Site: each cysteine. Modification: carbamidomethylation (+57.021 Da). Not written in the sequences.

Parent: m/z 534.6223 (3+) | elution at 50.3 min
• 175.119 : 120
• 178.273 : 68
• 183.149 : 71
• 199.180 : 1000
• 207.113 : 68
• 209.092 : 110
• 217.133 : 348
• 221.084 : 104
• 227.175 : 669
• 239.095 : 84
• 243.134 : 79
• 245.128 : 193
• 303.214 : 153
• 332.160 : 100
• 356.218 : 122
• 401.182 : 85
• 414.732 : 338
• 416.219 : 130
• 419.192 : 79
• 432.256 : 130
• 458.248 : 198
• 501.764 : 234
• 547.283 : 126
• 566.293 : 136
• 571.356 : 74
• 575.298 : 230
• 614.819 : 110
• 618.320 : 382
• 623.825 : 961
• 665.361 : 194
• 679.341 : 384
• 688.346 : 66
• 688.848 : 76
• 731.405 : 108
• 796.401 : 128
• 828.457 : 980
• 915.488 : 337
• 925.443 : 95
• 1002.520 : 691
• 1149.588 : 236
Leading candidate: LLEPFSSPIADEKR (secure)
Elemental formula: C72H116N18O23
Mass error: -0.6 ppm
Species: Saccharomyces cerevisiae
Order not shown by the fragments: none
Ion assignments: 175.12 -> y1 | 199.18 -> a2 | 217.13 -> int. PF-CO | 227.18 -> b2 | 243.13 -> int. LE | 245.13 -> int. PF | 303.21 -> y2 | 332.16 -> int. PFS | 356.22 -> b3 | 414.73 -> y7^2 | 416.22 -> y11^3 | 419.19 -> int. PFSS | 432.26 -> y3 | 458.25 -> y8^2 | 501.76 -> y9^2 | 547.28 -> y4 | 566.29 -> y10-H2O^2 | 575.30 -> y10^2 | 614.82 -> y11-H2O^2 | 618.32 -> y5 | 623.83 -> y11^2 | 679.34 -> y12-H2O^2 | 688.35 -> y12^2 | 688.85 -> y12^2+i | 731.41 -> y6 | 828.46 -> y7 | 915.49 -> y8 | 1002.52 -> y9 | 1149.59 -> y10

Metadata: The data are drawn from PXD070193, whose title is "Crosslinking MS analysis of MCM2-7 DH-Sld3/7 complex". Organism(s): Saccharomyces cerevisiae. The sample: run type: fraction series; material: purified MCM2-7 double hexamer-Sld3/Sld7 protein complex; treatment: BS3 crosslinking; dose: 5 mM BS3; extract: tryptic peptides, size exclusion enriched crosslinked peptides; fraction: SEC fraction 10. The digesting enzyme was trypsin. Which instrument? Orbitrap Fusion Lumos.